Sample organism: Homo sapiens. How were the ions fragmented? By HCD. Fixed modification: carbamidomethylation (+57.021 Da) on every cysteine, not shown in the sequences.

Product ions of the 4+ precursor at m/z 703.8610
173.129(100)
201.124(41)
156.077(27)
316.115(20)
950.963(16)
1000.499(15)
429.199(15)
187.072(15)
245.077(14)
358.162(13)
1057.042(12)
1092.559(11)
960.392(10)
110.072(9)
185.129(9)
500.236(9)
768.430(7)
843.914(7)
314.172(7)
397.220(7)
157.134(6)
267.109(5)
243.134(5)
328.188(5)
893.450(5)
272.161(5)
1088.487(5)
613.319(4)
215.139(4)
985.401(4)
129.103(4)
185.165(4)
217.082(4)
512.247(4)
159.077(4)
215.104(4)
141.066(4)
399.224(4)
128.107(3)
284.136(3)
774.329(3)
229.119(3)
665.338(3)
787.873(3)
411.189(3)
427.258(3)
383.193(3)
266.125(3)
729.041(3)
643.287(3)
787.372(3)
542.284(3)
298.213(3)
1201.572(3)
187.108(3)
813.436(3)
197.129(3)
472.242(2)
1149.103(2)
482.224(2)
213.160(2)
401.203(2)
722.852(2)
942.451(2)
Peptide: SLADELALVDVLEDKLKGEMMDLQH
Confidence: 98%
Calculated mass: 2811.4034 Da | Mass error: +4.1 ppm | Share of listed intensity explained: 89% | Bonds covered: 21 of 24 | Source protein: L-lactate dehydrogenase B chain (LDHB, P07195) | Residues: 44-68 | Stretches of unproven order: S1-L2, D4-E5, G18-E19
Peak annotations:
173.129(100) a(2)
201.124(41) b(2)
156.077(27) y(1)
316.115(20) internal-ADE
950.963(16) y(16)++
1000.499(15) y(17)++
429.199(15) internal-LADE
187.072(15) internal-AD
245.077(14) internal-DE
358.162(13) internal-DEL
1057.042(12) y(18)++
1092.559(11) y(19)++
960.392(10) y(8)
110.072(9) immonium H
185.129(9) internal-LA
500.236(9) n/a
768.430(7) n/a
843.914(7) y(14)++
314.172(7) internal-ELA
397.220(7) y(3)
157.134(6) internal-LA-CO
267.109(5) y(2)-NH3
243.134(5) internal-EL
328.188(5) internal-LVD
893.450(5) y(15)++
272.161(5) b(3)
1088.487(5) y(9)
613.319(4) n/a
215.139(4) internal-EL-CO
985.401(4) n/a
129.103(4) n/a
185.165(4) internal-LV-CO
217.082(4) internal-DE-CO
512.247(4) y(4)
159.077(4) internal-AD-CO
215.104(4) internal-VD
141.066(4) n/a
399.224(4) internal-ALVD
128.107(3) n/a
284.136(3) y(2)
774.329(3) y(6)
229.119(3) internal-DL
665.338(3) y(11)++
787.873(3) y(13)++ iso1
411.189(3) n/a
427.258(3) internal-ELAL
383.193(3) n/a
266.125(3) y(2)-H2O
729.041(3) n/a
643.287(3) y(5)
787.372(3) y(13)++
542.284(3) n/a
298.213(3) internal-LAL
1201.572(3) y(10)
187.108(3) internal-VD-CO
813.436(3) b(8)
197.129(3) n/a
472.242(2) n/a
1149.103(2) y(20)++
482.224(2) n/a
213.160(2) internal-LV
401.203(2) n/a
722.852(2) y(12)++
942.451(2) y(16)-NH3++